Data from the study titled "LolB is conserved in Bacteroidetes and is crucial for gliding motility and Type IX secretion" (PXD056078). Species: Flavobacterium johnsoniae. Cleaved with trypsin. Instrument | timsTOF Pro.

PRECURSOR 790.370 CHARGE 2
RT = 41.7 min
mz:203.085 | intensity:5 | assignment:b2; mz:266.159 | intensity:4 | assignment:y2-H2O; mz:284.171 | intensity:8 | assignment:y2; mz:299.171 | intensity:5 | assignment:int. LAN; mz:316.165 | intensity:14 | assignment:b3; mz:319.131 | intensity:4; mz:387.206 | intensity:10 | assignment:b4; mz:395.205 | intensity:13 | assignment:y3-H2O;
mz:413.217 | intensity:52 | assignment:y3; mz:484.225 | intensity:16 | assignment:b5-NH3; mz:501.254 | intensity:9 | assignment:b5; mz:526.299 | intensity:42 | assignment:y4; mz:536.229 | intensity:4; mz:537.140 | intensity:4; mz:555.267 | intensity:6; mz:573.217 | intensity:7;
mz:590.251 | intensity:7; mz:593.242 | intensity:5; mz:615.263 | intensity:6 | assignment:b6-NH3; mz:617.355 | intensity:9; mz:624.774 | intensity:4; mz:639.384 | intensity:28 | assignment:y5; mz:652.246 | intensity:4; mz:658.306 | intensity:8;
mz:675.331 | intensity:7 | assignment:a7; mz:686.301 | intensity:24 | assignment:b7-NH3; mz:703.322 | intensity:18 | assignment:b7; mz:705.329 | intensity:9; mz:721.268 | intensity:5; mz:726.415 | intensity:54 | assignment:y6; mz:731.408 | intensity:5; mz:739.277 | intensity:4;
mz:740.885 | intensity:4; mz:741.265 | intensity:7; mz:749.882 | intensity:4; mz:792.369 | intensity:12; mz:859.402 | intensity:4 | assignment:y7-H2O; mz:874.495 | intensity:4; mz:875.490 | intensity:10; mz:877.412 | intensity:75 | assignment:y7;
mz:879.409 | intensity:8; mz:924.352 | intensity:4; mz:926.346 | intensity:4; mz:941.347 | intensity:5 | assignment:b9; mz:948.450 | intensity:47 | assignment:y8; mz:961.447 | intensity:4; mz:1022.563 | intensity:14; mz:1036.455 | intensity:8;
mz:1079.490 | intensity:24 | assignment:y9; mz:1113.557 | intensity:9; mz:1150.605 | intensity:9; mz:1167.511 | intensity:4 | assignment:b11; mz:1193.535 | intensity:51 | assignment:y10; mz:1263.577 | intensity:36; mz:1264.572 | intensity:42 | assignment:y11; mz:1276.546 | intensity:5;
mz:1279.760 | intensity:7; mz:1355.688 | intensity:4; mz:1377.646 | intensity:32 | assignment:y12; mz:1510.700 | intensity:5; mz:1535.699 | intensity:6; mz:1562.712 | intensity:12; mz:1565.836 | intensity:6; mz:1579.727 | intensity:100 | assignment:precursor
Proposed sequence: AMLANMAC[+47.9847]SLIEHK
Chance of being right: 90%
Close rivals: nothing close
Formula: C64H110N18O22S3
Calculated monoisotopic mass: 1578.7204 Da
Intensity explained: 72%
Cleavages seen: 11 of 13
Observed mass: 1578.725 Da